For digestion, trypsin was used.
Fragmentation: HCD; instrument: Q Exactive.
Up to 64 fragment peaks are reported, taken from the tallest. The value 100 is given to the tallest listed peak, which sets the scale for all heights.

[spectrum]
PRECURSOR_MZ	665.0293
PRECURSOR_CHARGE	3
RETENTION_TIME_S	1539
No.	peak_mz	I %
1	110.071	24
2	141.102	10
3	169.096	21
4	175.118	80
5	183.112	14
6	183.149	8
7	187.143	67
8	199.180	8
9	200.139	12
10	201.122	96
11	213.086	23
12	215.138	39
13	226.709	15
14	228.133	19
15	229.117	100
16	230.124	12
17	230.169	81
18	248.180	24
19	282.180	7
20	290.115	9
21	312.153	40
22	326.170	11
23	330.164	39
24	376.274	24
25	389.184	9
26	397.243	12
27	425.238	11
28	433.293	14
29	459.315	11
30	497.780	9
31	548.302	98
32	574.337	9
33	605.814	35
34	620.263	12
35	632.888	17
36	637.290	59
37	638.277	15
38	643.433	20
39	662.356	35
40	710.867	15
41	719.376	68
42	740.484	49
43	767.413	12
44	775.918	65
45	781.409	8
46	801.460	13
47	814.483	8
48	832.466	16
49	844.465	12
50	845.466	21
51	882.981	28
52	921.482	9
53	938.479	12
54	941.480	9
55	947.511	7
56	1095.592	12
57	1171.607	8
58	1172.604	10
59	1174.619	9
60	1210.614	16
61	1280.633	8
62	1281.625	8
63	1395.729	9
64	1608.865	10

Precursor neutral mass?
M = (m/z − 1.00728) × 3 = 1992.066 Da.

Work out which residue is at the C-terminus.
Arginine (R).

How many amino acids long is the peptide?
Length: 15 residues.

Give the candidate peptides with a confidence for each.
VETLLNLDTK(tmt)PYSDR (0.99)

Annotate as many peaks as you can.
mz,ion
175.12,y1
637.29,y5
497.78,y6++
1095.59,y7
548.30,y7++
1210.61,y8
605.81,y8++
662.36,y9++
719.38,y10++
775.92,y11++
832.47,y12++
882.98,y13++
947.51,y14++
229.12,b2
330.16,b3
620.26,y5-NH3
710.87,y10-NH3++
767.41,y11-NH3++
312.15,b3-H2O
425.24,b4-H2O
201.12,a2
187.14,internal-TL-CO
200.14,internal-LN-CO
215.14,internal-TL
228.13,internal-LN
459.32,internal-TK(tmt)
574.34,internal-DTK(tmt)
230.17,whole tag
230.12,b2 13C

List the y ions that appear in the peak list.
y1, y5, y6, y7, y8, y9, y10, y11, y12, y13 and y14.

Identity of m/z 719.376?
The ion y10++ accounts for m/z 719.376: the last 10 residues (NLDTKPYSDR), charge 2+.